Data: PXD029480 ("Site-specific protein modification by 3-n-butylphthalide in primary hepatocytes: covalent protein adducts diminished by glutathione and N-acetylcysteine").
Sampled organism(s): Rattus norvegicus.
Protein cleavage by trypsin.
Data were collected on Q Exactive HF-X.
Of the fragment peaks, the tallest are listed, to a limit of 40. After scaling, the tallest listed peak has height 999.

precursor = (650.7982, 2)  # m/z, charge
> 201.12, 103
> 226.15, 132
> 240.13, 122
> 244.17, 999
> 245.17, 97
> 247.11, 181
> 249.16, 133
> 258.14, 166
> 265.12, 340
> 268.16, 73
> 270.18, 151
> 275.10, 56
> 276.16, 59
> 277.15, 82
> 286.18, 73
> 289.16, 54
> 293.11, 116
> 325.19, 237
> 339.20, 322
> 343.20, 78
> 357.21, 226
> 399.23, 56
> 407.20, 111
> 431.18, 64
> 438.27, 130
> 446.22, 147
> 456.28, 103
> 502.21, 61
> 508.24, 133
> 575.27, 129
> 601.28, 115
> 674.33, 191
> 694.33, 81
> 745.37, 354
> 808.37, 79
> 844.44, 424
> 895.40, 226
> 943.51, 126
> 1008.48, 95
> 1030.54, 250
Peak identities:
258.14  y2-18
265.12  a2
275.10  b2-18
276.16  y2
293.11  b2
407.20  y3
508.24  y4
694.33  y5
808.37  y6
895.40  y7
1008.48  y8
Interpretation: EYLSNWTMEK
Chance of being right: 99%
Also possible: none found
Mods: none | Elemental formula: C58H85N13O19S | Theoretical neutral mass: 1299.5805 Da | Precursor error: +1.0 ppm | Matched intensity: 22% | Protein: Apoptosis-inducing factor 1, mitochondrial (Aifm1, Q9JM53) | Observed mass: 1299.582 Da | Order not fixed by the main ion series: E1-Y2, E9-K10